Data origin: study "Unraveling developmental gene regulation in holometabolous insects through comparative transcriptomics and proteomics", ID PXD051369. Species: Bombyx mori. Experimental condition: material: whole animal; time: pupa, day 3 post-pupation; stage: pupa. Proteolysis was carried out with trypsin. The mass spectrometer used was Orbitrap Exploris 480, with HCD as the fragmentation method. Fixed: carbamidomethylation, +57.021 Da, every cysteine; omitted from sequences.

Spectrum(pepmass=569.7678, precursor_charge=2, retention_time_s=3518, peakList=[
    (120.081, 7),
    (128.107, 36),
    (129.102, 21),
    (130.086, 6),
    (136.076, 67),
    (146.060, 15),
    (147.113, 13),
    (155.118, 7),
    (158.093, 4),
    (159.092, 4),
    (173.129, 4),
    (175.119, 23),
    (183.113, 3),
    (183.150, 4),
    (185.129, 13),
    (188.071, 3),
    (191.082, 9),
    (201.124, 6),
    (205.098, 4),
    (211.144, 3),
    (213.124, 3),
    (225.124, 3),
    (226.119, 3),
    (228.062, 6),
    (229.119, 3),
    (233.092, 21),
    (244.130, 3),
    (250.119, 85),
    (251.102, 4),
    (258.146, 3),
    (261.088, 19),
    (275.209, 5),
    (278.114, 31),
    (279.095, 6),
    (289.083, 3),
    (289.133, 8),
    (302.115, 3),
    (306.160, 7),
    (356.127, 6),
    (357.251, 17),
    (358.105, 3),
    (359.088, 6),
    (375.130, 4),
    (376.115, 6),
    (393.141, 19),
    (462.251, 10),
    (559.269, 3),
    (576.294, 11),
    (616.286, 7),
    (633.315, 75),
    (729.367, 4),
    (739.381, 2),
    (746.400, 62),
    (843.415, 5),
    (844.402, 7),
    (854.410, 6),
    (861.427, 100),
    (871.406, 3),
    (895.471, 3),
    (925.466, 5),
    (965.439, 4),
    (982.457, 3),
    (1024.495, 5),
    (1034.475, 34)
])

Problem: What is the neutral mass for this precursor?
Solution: The m/z less the proton mass (1.00728), all multiplied by 2, is 1137.521 Da.

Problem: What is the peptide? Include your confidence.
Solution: NYDLGNGVMR [99%]

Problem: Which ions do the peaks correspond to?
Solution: 136.08 Imm-Y, 158.09 y(1)-NH3, 175.12 y(1), 201.12 int. DL-CO, 229.12 int. DL, 250.12 a(2), 261.09 b(2)-NH3, 278.11 b(2), 289.13 y(2)-NH3, 306.16 y(2), 375.13 b(3)-H2O, 376.12 b(3)-NH3, 393.14 b(3), 462.25 y(4), 559.27 y(5)-NH3, 576.29 y(5), 616.29 y(6)-NH3, 633.32 y(6), 729.37 y(7)-NH3, 746.40 y(7), 843.42 y(8)-H2O, 844.40 y(8)-NH3, 861.43 y(8), 1024.50 y(9)

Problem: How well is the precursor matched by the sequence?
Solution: Compared with the calculated m/z (569.7691), the error amounts to -2.3 ppm.

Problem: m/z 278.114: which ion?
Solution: The peak at m/z 278.114 is b(2): the first 2 residues (NY), charge 1+.

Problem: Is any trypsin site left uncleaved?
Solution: There are none.

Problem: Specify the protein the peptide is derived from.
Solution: Large ribosomal subunit protein eL6 (A0A8R2C754), residues 31 to 40; the same sequence is also encoded elsewhere (other genes: 1).